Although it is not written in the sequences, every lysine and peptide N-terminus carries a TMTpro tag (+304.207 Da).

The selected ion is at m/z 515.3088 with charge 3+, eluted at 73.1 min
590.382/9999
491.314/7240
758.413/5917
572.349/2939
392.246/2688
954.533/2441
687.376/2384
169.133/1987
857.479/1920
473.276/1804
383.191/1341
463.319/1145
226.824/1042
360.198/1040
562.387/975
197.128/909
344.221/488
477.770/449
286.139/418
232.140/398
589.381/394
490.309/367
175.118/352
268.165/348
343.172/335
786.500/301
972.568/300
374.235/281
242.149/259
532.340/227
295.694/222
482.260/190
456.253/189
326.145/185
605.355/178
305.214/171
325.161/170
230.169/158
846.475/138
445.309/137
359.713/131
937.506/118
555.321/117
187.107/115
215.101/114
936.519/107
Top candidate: SVVPVADVLQGR
Conf.: firm
Molecular formula: C62[13C]7H119N17[15N]2O20
Mass error: -0.6 ppm
Share of listed intensity explained: 89%
Cleavages seen: 10 of 11
Order taken from the database: V8-L9
Explained peaks:
mz,ion
175.118,y1
232.140,y2
360.198,y3
572.349,y5
687.376,y6
758.413,y7
857.479,y8
954.533,y9
477.770,y9²⁺
392.246,b1
491.314,b2
590.382,b3
786.500,b5
972.568,b7
343.172,y3-NH3
456.253,y4-NH3
555.321,y5-NH3
936.519,y9-H2O
937.506,y9-NH3
463.319,a2
562.387,a3
169.133,int(VP-CO)
187.107,int(DV-CO)
197.128,int(VP)
215.101,int(DV)
242.149,int(LQ)
268.165,int(PVA)
286.139,int(VAD)
383.191,int(PVAD)
482.260,int(PVADV)
305.214,intact tag

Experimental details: Peptides were generated by digestion with trypsin. Data were collected on Orbitrap Fusion Lumos.